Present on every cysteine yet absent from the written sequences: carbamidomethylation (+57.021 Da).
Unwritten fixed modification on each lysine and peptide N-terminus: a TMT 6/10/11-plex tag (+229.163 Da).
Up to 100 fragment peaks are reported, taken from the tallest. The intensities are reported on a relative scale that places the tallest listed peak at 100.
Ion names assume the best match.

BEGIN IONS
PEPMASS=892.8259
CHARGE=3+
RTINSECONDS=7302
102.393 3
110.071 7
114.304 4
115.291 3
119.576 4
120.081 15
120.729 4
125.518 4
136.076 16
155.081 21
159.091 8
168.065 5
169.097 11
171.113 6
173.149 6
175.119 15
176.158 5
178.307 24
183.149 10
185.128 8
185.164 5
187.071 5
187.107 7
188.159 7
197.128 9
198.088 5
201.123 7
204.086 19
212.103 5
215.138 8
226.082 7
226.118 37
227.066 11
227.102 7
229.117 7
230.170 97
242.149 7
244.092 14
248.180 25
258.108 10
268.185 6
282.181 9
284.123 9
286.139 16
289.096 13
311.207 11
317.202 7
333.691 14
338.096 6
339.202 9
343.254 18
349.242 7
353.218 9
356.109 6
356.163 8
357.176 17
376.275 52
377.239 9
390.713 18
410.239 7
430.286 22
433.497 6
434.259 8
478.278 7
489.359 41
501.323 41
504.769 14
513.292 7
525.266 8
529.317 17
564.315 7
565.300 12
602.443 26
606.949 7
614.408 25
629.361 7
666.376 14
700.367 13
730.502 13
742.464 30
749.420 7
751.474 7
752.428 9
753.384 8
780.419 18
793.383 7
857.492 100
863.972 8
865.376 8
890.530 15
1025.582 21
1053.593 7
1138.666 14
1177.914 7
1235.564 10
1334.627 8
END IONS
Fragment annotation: 376.28 is y(1); 489.36 is y(2); 602.44 is y(3); 730.50 is y(4); 890.53 is y(5); 1053.59 is y(6); 317.20 is b(1); 430.29 is b(2); 501.32 is b(3); 614.41 is b(4); 742.46 is b(5); 857.49 is b(6); 1025.58 is b(8); 1138.67 is b(9); 282.18 is int. PAL; 284.12 is int. DPA; 357.18 is int. LQD; 410.24 is int. PALQ; 525.27 is int. PALQD; 136.08 is immonium Y; 230.17 is tag ion
Proposed peptide: SLALQDPALQDELYCQILK (confidence 99%)
Mods: only the fixed ones; Error: -1.9 ppm; Explained intensity: 44%; Cleavages seen: 14 of 18; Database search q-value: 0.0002; Protein's organism: Mus musculus; Peptide ends: one end was not made by the enzyme; Residues whose order the peaks leave open: P7-A8, Q10-L13

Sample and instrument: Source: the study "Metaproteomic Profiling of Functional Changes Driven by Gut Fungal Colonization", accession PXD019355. organism=Mus musculus. Recorded for this sample: material: jejunal tissue. Proteolysis: trypsin. Mass spectrometer Orbitrap Fusion Lumos, fragmentation HCD.